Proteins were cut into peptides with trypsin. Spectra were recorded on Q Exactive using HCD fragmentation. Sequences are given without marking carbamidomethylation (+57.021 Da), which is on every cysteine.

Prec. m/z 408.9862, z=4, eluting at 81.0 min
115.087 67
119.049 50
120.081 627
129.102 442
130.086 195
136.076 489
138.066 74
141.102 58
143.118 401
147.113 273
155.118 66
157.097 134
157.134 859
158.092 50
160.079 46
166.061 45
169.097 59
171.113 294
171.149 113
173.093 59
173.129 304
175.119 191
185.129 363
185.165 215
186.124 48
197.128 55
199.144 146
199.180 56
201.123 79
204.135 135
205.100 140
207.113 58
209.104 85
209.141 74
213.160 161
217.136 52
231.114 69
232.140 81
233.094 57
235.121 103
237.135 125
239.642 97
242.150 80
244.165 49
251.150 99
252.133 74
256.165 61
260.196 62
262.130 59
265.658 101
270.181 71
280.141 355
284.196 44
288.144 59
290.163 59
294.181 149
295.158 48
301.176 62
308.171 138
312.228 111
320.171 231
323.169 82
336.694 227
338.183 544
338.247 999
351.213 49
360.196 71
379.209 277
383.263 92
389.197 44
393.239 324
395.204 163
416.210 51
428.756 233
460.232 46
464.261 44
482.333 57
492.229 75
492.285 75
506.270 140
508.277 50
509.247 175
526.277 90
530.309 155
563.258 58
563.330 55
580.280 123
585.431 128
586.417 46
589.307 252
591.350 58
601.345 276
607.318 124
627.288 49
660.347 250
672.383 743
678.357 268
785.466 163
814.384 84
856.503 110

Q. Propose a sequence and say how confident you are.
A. SLHPATAVALAAHVFK (prob. 0.99)

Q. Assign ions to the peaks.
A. y6 = 672.383 | imm F = 120.081 | b3 = 338.183 | y1-H2O = 129.102 | int AAH = 280.141 | y7^2 = 393.239 | a2 = 173.129 | int AAHV = 379.209 | y5 = 601.345 | y1 = 147.113 | b7 = 678.357 | b6-H2O = 589.307 | b7-H2O = 660.347 | y8^2 = 428.756 | b3-H2O = 320.171 | y6^2 = 336.694 | y1-NH3 = 130.086 | y7 = 785.466 | y4 = 530.309 | y2 = 294.181 | b5 = 506.270 | int AHV = 308.171 | b6 = 607.318 | y8 = 856.503 | y4^2 = 265.658 | int AVA = 242.150 | b2 = 201.123 | y5^2 = 301.176 | int ALA = 256.165 | y3^2 = 197.128 | b6-H2O^2 = 295.158 | int VAL = 284.196

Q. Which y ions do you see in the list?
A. y1, y2, y3, y4, y5, y6, y7 and y8.

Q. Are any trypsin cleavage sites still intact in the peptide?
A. It has none.

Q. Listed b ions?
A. b2, b3, b5, b6 and b7.